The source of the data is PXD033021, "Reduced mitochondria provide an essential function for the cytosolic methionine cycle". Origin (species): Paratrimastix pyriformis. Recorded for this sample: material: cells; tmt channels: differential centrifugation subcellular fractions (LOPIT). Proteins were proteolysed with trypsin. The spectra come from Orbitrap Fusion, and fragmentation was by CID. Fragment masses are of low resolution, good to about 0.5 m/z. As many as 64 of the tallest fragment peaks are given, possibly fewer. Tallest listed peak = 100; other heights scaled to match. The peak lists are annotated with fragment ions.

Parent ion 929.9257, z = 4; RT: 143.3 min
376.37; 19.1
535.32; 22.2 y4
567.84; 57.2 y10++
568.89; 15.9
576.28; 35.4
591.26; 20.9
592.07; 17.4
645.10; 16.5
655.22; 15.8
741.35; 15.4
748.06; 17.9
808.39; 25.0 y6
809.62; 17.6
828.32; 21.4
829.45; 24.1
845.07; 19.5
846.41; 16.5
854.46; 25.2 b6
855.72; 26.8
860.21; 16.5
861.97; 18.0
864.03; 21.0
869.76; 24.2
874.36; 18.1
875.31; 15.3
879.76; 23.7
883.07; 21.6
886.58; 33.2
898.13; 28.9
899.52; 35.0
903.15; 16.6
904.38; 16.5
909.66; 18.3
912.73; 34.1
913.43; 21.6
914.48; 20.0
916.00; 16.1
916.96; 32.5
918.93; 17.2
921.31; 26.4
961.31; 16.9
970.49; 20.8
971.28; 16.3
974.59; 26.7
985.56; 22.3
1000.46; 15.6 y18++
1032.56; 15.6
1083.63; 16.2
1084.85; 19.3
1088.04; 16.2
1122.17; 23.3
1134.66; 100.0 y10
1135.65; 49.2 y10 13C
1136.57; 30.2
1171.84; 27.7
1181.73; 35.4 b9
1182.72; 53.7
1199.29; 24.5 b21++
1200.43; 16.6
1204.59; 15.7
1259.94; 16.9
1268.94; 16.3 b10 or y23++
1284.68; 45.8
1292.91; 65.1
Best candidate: (tmt)-IQLAAQDLVSC(cam)DSSSM(ox)GC(cam)NGGWPSAAWSTMQR
Confidence in the match: probable, 90%
Calculated mass: 3715.6690 Da
Mass error: +1.3 ppm
Cleavages seen: 7 of 31
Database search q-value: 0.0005
Species: Paratrimastix pyriformis
Precursor neutral mass: 3715.674 Da
Residues the ladder does not order: I1-Q6, D7-V9, S10-S14, S15-G21, P23-A26, W27-S28, T29-R32